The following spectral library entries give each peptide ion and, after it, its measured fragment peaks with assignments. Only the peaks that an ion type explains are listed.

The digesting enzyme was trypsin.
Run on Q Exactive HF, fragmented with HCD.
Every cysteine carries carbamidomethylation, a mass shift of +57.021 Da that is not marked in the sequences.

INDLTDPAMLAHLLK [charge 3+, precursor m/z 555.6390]
129.102 8 y1-H2O
130.086 13 y1-NH3
141.102 18 int. PA-CO
147.113 23 y1
169.097 19 int. PA
185.091 4 int. DP-CO
187.145 5 y3 2+
189.086 4 int. TD-CO
197.128 5 int. LT-H2O
200.139 12 a2
201.123 45 int. DL-CO
202.082 9 int. ND-CO
209.103 7 int. AH
211.107 22 b2-NH3
213.087 6 int. DP
215.138 5 int. LT
217.081 12 int. TD
228.134 35 b2
229.117 27 int. DL
230.077 50 int. ND
251.149 9 int. HL
260.196 12 y2
284.123 9 int. DPA
300.137 6 int. PAM
312.156 13 int. DLT-H2O
315.168 4 a3
322.186 24 int. LAH
326.132 16 b3-NH3
330.166 10 int. DLT
343.161 61 b3
347.731 4 y6 2+
373.281 11 y3
385.174 7 int. TDPA
435.271 15 int. LAHL
444.211 5 int. NDLT
453.227 6 int. MLAH
497.298 59 y9 2+
510.339 23 y4
581.378 34 y5
605.333 6 y11 2+
621.320 15 int. PAMLAH
654.302 7 b6-H2O
672.321 14 b6
694.459 48 y6
822.405 4 b8-H2O
825.500 46 y7
896.538 27 y8
993.590 100 y9
1108.618 28 y10
1209.666 28 y11
Certainty: 99%

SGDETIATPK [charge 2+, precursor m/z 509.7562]
127.050 7 b2-H2O
129.102 33 y1-H2O
130.086 10 y1-NH3
145.061 58 b2
147.113 24 y1
157.134 63 int. IA-CO
171.113 5 int. TP-CO
173.056 9 int. GD
173.093 4 int. AT
185.128 23 int. IA
187.144 6 int. TI-CO
199.107 5 int. TP
213.087 3 int. ET-H2O
215.139 7 int. TI
217.081 11 int. DE-CO
226.155 13 y2-H2O
231.098 4 int. ET
242.077 6 b3-H2O
244.166 100 y2
245.076 18 int. DE
260.088 40 b3
286.177 4 int. TIA
302.098 4 int. GDE
328.112 6 int. DET-H2O
345.214 27 y3
346.126 6 int. DET
371.120 5 b4-H2O
398.241 18 y4-H2O
403.147 3 int. GDET
416.251 18 y4
472.166 7 b5-H2O
490.176 5 b5
529.335 22 y5
585.253 3 b6-H2O
630.382 43 y6
741.411 12 y7-H2O
759.426 20 y7
856.446 8 y8-H2O
874.451 21 y8
913.458 5 y9-H2O
931.474 11 y9
Certainty: 99%

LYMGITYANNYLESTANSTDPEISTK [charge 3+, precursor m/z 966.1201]
129.102 13 y1-H2O
130.086 5 y1-NH3
136.076 80 imm(Y)
147.113 13 y1
171.076 7 int. ST-H2O
173.092 4 int. TA
186.087 5 int. AN
189.087 4 int. ST
215.139 4 int. IT
227.102 12 int. PE
229.093 5 int. NN
243.134 6 int. LE
248.160 9 y2
249.159 46 a2
272.162 4 int. GIT
277.155 38 b2
302.153 6 int. MGI
335.192 39 y3
340.188 7 int. PEI
342.130 4 int. DPE
352.131 6 int. YMG
374.170 4 int. STAN
408.197 4 b3
418.158 4 int. NSTD
427.221 4 int. PEIS
437.222 7 a4
448.277 15 y4
463.193 6 int. YANN
465.216 17 b4
550.306 12 a5
578.302 15 b5
661.340 5 b6-H2O
674.371 100 y6
679.351 7 b6
789.401 17 y7
842.411 5 b7
890.445 27 y8
913.450 5 b8
959.465 4 y9-H2O
977.478 27 y9
1027.498 5 b9
1073.505 5 y10-H2O
1074.495 13 y10-NH3
1091.519 49 y10
1124.508 8 b10-NH3
1141.533 18 b10
1145.534 11 y11-NH3
1162.557 31 y11
1245.585 4 y12-H2O
1246.586 5 y12-NH3
1263.608 10 y12
1287.581 7 b11-NH3
1304.594 15 b11
1333.620 8 y13-NH3
1350.636 17 y13
1461.680 5 y14-H2O
1462.662 6 y14-NH3
1479.681 13 y14
1592.752 6 y15
Certainty: 99%